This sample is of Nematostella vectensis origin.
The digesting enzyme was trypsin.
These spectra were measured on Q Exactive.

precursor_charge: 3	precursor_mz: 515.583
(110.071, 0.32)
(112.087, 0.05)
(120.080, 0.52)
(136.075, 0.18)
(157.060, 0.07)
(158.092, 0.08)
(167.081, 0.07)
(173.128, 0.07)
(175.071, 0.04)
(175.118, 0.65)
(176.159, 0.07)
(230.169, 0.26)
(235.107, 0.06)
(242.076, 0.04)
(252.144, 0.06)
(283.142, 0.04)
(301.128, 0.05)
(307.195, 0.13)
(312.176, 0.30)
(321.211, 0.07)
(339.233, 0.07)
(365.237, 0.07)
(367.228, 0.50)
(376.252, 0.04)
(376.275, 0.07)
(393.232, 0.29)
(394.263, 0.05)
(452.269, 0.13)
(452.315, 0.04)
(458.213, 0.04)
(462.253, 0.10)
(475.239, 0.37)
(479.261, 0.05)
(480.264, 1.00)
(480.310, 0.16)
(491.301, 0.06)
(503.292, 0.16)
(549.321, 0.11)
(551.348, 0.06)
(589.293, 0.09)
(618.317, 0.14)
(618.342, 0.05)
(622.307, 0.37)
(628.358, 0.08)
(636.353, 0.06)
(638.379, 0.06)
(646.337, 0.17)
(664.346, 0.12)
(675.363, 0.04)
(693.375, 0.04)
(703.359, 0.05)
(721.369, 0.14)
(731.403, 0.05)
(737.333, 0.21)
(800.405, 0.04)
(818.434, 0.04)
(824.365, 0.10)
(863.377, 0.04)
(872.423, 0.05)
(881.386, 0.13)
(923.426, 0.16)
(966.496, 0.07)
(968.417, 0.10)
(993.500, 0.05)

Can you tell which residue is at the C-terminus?
R = arginine.

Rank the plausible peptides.
[TMT6plex]-YSPSGSDFYHR
Assignment confidence: 99%
Competing matches: none

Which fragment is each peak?
175.118: y1
312.176: y2
475.239: y3
622.307: y4
737.333: y5
824.365: y6
881.386: y7
968.417: y8
393.232: b1
480.264: b2
664.346: b4
721.369: b5
923.426: b7
158.092: y1-17
458.213: y3-17
863.377: y7-18
462.253: b2-18
646.337: b4-18
703.359: b5-18
365.237: a1
452.269: a2
549.321: a3
636.353: a4
693.375: a5
301.128: YH internal
110.071: immonium H
112.087: immonium R-17
120.080: immonium F
136.075: immonium Y
230.169: whole tag

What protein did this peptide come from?
JmjC domain-containing protein (NEMVEDRAFT_v1g93732, A7RUA1), residues 6 to 16.

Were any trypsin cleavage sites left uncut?
No site was missed.

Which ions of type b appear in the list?
b1, b2, b4, b5 and b7.

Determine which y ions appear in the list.
y1, y2, y3, y4, y5, y6, y7 and y8.